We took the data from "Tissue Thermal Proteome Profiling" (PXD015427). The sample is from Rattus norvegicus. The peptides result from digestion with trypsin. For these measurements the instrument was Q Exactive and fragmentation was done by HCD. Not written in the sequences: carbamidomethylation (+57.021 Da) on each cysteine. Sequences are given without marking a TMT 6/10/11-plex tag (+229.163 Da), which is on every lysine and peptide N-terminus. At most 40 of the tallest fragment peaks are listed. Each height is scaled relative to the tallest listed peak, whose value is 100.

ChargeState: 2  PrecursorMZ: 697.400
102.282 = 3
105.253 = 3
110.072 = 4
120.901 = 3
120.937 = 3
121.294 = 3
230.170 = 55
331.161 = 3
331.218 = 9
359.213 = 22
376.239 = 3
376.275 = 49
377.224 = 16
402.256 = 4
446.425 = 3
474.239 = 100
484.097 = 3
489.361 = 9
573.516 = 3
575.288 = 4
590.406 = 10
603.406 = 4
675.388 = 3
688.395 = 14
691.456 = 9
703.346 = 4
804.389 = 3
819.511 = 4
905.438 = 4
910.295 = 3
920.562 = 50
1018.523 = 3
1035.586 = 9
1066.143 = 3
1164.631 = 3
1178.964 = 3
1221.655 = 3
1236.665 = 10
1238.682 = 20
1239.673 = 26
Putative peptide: EN(+0.98)TQTTIK, probability 0.99
Modified residues: deamidation on N2
Theoretical neutral mass: 1392.7866 Da
Explained intensity: 74%
Bond coverage: 7 of 7
Measured neutral mass: 1392.785 Da
Order taken from the database: none
Assignments: tag ion at 230.170, internal TQT at 331.161, a1 at 331.218, b1 at 359.213, y1 at 376.275, b2 at 474.239, y2 at 489.361, b3 at 575.288, y3 at 590.406, prec-H2O²⁺ at 688.395, y4 at 691.456, b4 at 703.346, b5 at 804.389, y5 at 819.511, b6 at 905.438, y6 at 920.562, b7 at 1018.523, y7 at 1035.586